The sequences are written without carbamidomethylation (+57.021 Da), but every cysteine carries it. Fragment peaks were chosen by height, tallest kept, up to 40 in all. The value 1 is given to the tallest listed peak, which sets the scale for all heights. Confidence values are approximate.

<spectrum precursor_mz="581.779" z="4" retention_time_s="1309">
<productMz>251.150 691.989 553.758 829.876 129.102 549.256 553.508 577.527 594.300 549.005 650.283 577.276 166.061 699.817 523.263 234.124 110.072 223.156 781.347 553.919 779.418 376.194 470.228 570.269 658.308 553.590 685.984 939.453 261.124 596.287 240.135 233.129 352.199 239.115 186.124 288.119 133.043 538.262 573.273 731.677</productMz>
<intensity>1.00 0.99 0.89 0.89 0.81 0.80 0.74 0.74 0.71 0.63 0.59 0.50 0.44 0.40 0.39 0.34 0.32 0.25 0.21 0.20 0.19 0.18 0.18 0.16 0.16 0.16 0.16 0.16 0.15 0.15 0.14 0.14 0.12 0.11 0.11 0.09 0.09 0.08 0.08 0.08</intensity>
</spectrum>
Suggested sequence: IHTGEKPYVCAECGKAFSNR
Assignment confidence: firm
Modified residues: only the fixed ones
Molecular formula: C99H154N30O31S2
Theoretical neutral mass: 2323.0838 Da
Explained intensity: 76%
Bonds covered: 14 of 19
Precursor neutral mass: 2323.087 Da
Interpreted peaks: [(110.072, "imm. H"), (133.043, "imm. C(cam)"), (186.124, "internal GK"), (223.156, "a2"), (233.129, "internal PY-CO"), (239.115, "internal HT"), (251.150, "b2"), (261.124, "internal PY"), (288.119, "internal TGE"), (352.199, "b3"), (376.194, "y3"), (470.228, "y8++"), (523.263, "y4"), (538.262, "b5"), (553.508, "y19++++"), (553.590, "y14+++"), (553.758, "y19++++ isotope"), (553.919, "y14+++ isotope"), (570.269, "y10++"), (577.276, "parent-H2O++++"), (577.527, "parent-NH3++++"), (594.300, "y5"), (596.287, "y15+++"), (650.283, "y11++"), (658.308, "y17+++"), (691.989, "y18+++"), (699.817, "y12++"), (779.418, "y7"), (781.347, "y13++"), (829.876, "y14++"), (939.453, "y8")]

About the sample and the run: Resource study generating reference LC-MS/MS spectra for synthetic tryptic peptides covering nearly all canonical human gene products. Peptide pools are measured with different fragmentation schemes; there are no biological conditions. Sample conditions: run type: standard. Peptide fragmentation: HCD. Sample: chemically synthesised peptides.